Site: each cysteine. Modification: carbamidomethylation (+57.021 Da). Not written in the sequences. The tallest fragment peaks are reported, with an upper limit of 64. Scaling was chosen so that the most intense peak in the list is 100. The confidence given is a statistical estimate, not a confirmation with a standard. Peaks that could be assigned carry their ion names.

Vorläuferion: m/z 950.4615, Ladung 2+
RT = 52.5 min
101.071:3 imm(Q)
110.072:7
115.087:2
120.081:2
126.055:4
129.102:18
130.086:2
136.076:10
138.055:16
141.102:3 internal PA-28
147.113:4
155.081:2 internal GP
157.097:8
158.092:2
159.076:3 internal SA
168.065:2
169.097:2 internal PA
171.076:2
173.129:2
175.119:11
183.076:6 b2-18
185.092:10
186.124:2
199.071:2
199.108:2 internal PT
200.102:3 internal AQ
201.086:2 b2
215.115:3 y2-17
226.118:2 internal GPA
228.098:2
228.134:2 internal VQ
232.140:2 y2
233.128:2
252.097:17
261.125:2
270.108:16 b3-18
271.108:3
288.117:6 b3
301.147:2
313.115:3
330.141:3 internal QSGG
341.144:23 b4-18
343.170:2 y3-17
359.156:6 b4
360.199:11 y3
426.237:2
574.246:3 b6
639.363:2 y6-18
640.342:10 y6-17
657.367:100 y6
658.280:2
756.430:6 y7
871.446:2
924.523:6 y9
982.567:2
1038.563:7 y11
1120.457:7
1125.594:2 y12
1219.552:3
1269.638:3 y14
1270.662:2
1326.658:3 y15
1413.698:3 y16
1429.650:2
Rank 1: [Acetyl]-ASSAQSGGSSGGPAVPTVQRG
Match confidence: high
Alternative assignments: nothing close
PTMs: acetylation on the N-terminus
Mass error: +0.1 ppm
Organism: Homo sapiens
Measured neutral mass: 1898.908 Da
Residues whose order the peaks leave open: A1-S2, G8-S9, P13-A14, P16-V18, R20-G21

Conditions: Sample: Homo sapiens. Proteome profiling of primary human endothelial cells (HUVEC) and fibroblasts stimulated with interleukin 1-beta, fractionated into secreted, cytoplasmic and nuclear proteins, to define cell type-specific inflammatory signatures. This dataset holds the cytoplasmic fraction of untreated control endothelial cells only. Sample details: strain: HUVEC (primary human umbilical vein endothelial cells); material: endothelial cells; extract: cytoplasmic protein fraction; treatment: untreated control; method: Q Exactive, data-dependent acquisition, label-free. The fragmentation method was HCD.